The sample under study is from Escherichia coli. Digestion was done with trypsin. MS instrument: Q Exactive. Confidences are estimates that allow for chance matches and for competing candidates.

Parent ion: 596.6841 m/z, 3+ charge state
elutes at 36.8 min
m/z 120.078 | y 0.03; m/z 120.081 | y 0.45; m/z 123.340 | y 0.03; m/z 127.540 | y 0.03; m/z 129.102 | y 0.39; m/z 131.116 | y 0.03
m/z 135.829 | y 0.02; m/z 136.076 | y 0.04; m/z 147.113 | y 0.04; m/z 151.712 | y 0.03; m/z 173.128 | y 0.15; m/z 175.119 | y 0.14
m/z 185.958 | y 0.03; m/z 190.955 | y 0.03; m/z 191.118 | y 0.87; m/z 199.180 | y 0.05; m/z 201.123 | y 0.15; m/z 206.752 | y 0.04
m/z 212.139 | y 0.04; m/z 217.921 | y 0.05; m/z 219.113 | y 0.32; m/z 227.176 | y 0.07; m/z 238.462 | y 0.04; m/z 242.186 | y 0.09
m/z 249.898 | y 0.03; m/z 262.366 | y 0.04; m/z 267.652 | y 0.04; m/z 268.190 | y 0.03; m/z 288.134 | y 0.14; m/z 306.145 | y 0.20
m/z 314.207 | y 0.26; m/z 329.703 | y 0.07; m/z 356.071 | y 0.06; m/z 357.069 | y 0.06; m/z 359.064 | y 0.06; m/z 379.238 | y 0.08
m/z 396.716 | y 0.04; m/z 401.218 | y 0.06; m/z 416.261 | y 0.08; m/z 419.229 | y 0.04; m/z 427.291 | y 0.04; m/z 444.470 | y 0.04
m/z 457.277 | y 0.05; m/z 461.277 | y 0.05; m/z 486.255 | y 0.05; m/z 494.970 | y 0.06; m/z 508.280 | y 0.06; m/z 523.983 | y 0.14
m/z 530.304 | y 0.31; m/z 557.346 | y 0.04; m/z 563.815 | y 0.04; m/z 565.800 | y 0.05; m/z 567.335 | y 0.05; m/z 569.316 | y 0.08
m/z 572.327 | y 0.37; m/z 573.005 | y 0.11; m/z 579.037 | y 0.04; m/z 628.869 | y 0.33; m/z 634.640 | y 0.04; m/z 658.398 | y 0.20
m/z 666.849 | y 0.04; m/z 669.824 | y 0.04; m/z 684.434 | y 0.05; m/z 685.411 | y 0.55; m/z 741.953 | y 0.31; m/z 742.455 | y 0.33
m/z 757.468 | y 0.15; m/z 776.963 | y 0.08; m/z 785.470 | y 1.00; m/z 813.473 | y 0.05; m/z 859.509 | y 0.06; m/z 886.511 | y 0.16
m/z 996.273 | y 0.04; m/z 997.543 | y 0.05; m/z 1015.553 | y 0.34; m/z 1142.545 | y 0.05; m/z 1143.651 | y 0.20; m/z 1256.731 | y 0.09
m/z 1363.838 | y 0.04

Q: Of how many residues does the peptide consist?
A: It contains 15 residues.

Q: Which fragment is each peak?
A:
y1: 175.12
y3: 416.26
y4: 530.30
y5: 658.40
y5²⁺: 329.70
y6: 757.47
y6²⁺: 379.24
y7: 886.51
y8: 1015.55
y8²⁺: 508.28
y9: 1143.65
y9²⁺: 572.33
y10: 1256.73
y10²⁺: 628.87
y11²⁺: 685.41
y12²⁺: 741.95
y12³⁺: 494.97
y13²⁺: 785.47
y13³⁺: 523.98
y14³⁺: 573.01
b2: 219.11
b3: 306.15
b4: 419.23
y8-H2O: 997.54
y9-NH3²⁺: 563.82
y13-NH3²⁺: 776.96
b3-H2O: 288.13
b4-H2O: 401.22
a2: 191.12
int SI-CO: 173.13
int IL-CO: 199.18
int SI: 201.12
int IL: 227.18
int LK: 242.19
int SIL: 314.21
int SILL: 427.29
int FSIL: 461.28
int KEEV: 486.26
imm(F): 120.08
y12²⁺ M+1: 742.46

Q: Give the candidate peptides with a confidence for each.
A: AFSILLKEEVKNIQR (confidence 0.99)